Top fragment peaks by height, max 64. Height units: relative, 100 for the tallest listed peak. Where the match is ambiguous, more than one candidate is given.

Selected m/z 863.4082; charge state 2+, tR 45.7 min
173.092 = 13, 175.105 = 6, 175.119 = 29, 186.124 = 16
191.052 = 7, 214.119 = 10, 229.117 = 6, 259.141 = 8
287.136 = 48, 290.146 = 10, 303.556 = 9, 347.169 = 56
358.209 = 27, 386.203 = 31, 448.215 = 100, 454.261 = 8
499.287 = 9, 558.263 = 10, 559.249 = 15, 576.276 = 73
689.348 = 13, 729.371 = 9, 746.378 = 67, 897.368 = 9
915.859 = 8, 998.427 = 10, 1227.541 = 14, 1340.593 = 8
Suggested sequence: TANVLTQTC[+47.9847]GLQTGDR
Est. probability: 90%
Also possible: nothing close
Modifications: trioxidation on C9
Elemental formula: C67H116N22O29S
Precursor mass error: +1.1 ppm
Share of listed intensity explained: 92%
Bonds covered: 13 of 15
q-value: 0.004
Protein match: Acyl-coenzyme A synthetase ACSM1, mitochondrial (ACSM1, Q9BEA2)
Residues: 98-113
Species: Bos taurus
Neutral mass: 1724.802 Da
Identified fragments:
  448.215 y4
  576.276 y5
  746.378 y7
  347.169 y3
  287.136 b3
  386.203 b4
  175.119 y1
  358.209 a4
  186.124 NV-28 internal
  559.249 y5-17
  1227.541 y11
  173.092 b2
  689.348 y6
  290.146 y2
  558.263 y5-18
  214.119 NV internal
  998.427 y9
  499.287 b5
  897.368 y8
  259.141 a3
  1340.593 y12

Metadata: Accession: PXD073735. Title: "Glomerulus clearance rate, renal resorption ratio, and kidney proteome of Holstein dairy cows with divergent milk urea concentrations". Sample species: Bos taurus. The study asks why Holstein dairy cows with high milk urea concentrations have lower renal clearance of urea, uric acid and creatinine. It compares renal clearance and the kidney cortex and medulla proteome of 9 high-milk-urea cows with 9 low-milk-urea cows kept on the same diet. Sample details: strain: German Holstein; material: kidney cortex and medulla; medium: total mixed ration, 15% crude protein. The digestion used trypsin. The mass spectrometer used for acquisition was Q Exactive HF.